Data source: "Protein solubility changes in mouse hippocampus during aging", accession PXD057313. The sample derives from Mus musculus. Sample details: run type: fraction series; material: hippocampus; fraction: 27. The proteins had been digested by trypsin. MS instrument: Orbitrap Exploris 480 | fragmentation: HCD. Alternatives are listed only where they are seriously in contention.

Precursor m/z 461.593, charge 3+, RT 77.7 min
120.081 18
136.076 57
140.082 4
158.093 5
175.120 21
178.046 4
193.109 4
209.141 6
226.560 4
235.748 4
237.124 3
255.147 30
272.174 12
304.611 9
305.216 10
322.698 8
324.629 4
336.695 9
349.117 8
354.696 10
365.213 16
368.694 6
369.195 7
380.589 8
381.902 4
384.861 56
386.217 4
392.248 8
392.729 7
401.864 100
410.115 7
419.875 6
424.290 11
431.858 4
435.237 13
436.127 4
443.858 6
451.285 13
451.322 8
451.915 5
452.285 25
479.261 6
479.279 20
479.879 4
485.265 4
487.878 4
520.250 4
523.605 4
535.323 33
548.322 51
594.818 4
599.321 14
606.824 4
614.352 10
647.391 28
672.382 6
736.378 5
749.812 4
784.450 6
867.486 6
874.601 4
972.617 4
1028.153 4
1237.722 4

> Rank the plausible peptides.
[+304.2071]-FM[+15.9949]HVLYPR (secure, 99%)

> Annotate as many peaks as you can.
120.081: imm F, 136.076: imm Y, 158.093: y1-NH3, 175.120: y1, 255.147: y2-NH3, 272.174: y2, 305.216: cleaved tag, 368.694: b3(2+), 392.729: y6(2+), 424.290: a1, 435.237: y3, 452.285: b1, 535.323: b2-CH4SO, 548.322: y4, 599.321: b2, 647.391: y5, 672.382: b3-CH4SO, 736.378: b3, 784.450: y6, 867.486: y7-CH4SO

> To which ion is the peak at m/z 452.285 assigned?
m/z 452.285, ion b1, the first residue (F), charge 1+.

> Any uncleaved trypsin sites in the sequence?
No missed cleavages.

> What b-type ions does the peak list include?
b1, b2 and b3.

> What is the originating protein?
Protein YIPF6 (Yipf6, Q8BR70), residues 73 to 80.